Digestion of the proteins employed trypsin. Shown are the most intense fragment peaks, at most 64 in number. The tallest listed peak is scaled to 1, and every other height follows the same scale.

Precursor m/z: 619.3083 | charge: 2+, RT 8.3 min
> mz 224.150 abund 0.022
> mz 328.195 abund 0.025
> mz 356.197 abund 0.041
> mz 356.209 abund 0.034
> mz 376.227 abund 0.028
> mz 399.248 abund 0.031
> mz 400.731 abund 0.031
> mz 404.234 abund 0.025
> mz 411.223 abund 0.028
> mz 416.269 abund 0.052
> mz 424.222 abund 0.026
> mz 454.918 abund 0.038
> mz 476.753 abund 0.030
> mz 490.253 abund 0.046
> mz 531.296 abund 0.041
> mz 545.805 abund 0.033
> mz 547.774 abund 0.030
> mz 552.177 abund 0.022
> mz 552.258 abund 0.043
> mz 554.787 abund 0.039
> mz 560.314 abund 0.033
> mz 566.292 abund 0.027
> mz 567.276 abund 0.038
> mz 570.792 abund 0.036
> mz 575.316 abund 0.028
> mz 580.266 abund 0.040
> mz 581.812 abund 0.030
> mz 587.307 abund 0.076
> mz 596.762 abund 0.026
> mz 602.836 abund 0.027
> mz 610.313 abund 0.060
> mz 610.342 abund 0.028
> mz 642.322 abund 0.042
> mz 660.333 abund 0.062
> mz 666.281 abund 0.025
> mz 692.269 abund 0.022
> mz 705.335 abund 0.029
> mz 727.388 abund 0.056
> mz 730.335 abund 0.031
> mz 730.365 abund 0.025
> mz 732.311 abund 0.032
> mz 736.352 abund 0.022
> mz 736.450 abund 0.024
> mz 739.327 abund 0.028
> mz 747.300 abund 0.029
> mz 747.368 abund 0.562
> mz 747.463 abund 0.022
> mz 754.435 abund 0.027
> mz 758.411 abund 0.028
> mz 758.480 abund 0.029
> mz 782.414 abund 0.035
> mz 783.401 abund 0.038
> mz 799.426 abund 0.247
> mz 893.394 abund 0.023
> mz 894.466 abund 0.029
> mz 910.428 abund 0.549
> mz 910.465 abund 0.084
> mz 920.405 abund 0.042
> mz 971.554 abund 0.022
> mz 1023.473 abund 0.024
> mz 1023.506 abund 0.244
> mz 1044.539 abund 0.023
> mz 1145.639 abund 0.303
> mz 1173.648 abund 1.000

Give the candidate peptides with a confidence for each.
DVIYSEDLQR (0.99)

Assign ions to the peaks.
int(VIY) (376.227), y3 (416.269), y4 (531.296), parent-H2O^2 (610.313), y5-H2O (642.322), y5 (660.333), y6-NH3 (730.335), y6 (747.368), y7-NH3 (893.394), y7 (910.428), y8 (1023.506)

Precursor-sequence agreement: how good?
The error is +2.8 ppm relative to the theoretical m/z of 619.3066.

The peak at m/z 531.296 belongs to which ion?
Assignment for m/z 531.296: y4, i.e. the last 4 residues (DLQR), charge 1+.

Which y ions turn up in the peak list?
y3, y4, y5, y6, y7 and y8.

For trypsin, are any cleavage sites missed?
None present.